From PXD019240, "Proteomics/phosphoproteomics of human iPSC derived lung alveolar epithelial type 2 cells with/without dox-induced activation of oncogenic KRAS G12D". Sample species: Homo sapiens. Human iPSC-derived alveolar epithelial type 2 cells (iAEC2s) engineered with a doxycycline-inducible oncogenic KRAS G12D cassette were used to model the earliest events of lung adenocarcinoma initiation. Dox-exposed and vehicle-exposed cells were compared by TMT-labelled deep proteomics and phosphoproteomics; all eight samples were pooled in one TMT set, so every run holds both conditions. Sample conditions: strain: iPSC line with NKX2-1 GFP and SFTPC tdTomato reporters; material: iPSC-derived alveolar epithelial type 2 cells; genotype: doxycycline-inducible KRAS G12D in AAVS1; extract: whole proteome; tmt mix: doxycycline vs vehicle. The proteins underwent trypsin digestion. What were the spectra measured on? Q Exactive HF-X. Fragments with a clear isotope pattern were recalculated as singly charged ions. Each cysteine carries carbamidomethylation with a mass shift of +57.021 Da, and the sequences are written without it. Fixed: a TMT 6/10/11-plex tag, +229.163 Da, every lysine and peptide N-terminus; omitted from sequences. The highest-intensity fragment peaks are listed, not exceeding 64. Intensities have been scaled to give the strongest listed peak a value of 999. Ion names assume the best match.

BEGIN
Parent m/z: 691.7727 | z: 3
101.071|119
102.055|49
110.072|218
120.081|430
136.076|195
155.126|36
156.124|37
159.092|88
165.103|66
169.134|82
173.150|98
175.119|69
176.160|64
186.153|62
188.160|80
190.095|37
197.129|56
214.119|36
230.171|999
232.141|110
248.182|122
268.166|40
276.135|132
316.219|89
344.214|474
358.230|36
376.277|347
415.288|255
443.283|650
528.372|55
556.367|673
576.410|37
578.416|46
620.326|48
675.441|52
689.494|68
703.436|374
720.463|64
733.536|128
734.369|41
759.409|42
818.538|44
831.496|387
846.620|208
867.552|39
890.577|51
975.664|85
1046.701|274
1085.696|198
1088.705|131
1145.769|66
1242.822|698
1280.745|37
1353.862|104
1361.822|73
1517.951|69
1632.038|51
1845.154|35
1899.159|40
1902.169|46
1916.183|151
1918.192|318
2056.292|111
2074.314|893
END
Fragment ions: 376.277 -> y1, 733.536 -> y2, 846.620 -> y3, 975.664 -> y4, 1046.701 -> y5, 1145.769 -> y6, 1242.822 -> y7, 1517.951 -> y9, 344.214 -> b1, 443.283 -> b2, 556.367 -> b3, 703.436 -> b4, 831.496 -> b5, 1353.862 -> y8-NH3, 316.219 -> a1, 415.288 -> a2, 528.372 -> a3, 675.441 -> a4, 169.134 -> internal-PV-CO, 197.129 -> internal-PV, 268.166 -> internal-PVA, 276.135 -> internal-FQ, 867.552 -> internal-PVAELK, 101.071 -> immonium Q, 102.055 -> immonium E, 120.081 -> immonium F, 230.171 -> whole tag
Candidates, best first: {"NVIFQPVAELKK": 0.99}
Formula: C89[13C]12H168N19[15N]3O23
Bonds covered: 11 of 11
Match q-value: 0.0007
Taxon: Homo sapiens